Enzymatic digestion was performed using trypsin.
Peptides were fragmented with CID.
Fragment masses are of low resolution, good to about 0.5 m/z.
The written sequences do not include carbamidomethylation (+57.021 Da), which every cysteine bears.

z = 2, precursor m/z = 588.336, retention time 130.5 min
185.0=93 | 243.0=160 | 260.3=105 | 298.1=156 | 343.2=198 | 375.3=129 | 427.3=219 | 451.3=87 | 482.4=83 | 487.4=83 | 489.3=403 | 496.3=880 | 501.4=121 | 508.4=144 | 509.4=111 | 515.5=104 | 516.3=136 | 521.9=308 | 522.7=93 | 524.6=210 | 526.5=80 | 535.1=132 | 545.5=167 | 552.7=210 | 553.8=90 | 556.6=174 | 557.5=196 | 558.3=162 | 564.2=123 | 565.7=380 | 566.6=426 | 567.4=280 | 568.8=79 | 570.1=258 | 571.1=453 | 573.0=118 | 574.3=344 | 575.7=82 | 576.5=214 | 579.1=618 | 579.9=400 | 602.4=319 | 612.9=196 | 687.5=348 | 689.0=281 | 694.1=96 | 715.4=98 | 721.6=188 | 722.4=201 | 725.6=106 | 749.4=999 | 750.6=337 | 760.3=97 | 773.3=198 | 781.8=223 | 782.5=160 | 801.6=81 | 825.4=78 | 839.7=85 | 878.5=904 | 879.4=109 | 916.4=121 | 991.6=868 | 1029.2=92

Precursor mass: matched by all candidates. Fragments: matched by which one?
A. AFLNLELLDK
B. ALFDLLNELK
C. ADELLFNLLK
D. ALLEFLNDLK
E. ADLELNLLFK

It's D: ALLEFLNDLK.

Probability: 99%
Peak assignments: b2 at 185.0 | y2 at 260.3 | b3 at 298.1 | y3 or y6²⁺ at 375.3 | b4 at 427.3 | y4 at 489.3 | y8²⁺ at 496.3 | b5 at 574.3 | precursor-H2O²⁺ at 579.1 | y5 at 602.4 | b6 at 687.5 | y6 at 749.4 | b7 at 801.6 | y7 at 878.5 | y7 13C at 879.4 | b8 at 916.4 | y8 at 991.6